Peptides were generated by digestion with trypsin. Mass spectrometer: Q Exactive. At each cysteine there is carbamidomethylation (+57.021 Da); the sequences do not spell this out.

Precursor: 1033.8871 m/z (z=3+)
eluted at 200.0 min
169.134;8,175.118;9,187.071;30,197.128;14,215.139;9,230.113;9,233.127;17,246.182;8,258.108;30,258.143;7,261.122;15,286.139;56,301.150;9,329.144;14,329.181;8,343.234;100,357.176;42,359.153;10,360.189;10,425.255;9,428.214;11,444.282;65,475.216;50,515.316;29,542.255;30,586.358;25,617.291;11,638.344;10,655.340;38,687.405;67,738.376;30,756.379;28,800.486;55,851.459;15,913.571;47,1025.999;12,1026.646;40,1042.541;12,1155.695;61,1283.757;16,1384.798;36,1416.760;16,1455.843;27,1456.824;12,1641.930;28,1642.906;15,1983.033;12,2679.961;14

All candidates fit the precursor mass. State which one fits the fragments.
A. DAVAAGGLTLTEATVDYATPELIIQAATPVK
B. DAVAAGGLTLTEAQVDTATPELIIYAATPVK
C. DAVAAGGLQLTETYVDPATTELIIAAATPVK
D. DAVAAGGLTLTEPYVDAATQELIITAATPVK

D, namely DAVAAGGLTLTEPYVDAATQELIITAATPVK.

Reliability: very strong
Fragment annotation:
169.13  int. PV-CO
187.07  b2
197.13  int. PV
215.14  int. LT
230.11  int. TQ
233.13  int. PY-CO
246.18  y2
258.11  int. QE
258.14  a3
261.12  int. PY
286.14  b3
301.15  int. ATQ
329.18  a4
343.23  y3
357.18  b4
359.15  int. TQE
360.19  int. PYV
428.21  b5
444.28  y4
475.22  int. PYVD
515.32  y5
542.26  b7
586.36  y6
617.29  int. PYVDAA
655.34  b8
687.41  y7
738.38  b9-H2O
756.38  b9
800.49  y8
851.46  b10-H2O
913.57  y9
1026.65  y10
1155.70  y11
1283.76  y12
1384.80  y13
1455.84  y14